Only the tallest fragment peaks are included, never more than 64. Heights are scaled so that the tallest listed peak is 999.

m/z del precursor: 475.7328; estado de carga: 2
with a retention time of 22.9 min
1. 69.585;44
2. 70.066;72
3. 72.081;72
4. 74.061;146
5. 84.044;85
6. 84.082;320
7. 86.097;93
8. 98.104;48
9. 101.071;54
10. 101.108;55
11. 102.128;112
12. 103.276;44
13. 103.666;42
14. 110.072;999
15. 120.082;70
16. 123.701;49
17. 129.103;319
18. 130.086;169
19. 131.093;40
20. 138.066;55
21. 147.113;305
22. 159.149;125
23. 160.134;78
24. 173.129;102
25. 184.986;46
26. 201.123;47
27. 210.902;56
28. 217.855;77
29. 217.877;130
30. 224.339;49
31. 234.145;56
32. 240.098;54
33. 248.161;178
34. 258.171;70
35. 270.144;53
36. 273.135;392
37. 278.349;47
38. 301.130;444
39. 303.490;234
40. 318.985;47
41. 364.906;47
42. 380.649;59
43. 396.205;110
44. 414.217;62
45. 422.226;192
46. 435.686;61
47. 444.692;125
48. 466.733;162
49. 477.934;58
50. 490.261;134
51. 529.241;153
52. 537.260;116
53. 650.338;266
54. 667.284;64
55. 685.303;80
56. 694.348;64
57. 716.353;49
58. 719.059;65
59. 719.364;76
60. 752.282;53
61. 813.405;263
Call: HYLDSSTK [0.99]
PTMs: none
Theoretical neutral mass: 949.4505 Da
Mass error: +0.6 ppm
Explained intensity: 62%
Bonds covered: 6 of 7
From protein: Cullin-4A (Cul4, Q5BI50)
Protein's organism: Drosophila melanogaster
Observed mass: 949.451 Da
Annotated peaks: 147.113 is y1, 248.161 is y2, 422.226 is y4, 537.260 is y5, 650.338 is y6, 813.405 is y7, 301.130 is b2, 414.217 is b3, 529.241 is b4, 129.103 is y1-H2O, 130.086 is y1-NH3, 396.205 is b3-H2O, 685.303 is b6-H2O, 273.135 is a2, 466.733 is parent-H2O++, 74.061 is imm. T, 84.082 is imm. K-NH3, 86.097 is imm. L/I, 101.108 is imm. K, 110.072 is imm. H

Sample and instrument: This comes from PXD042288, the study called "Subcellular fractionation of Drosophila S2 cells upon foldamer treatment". Sample organism: Drosophila melanogaster. Conditions of this sample: material: cultured cells; medium: Schneider's Drosophila medium; time: 48 h. enzyme=trypsin. The peptide ions were fragmented by HCD; the mass spectrometer was Q Exactive HF.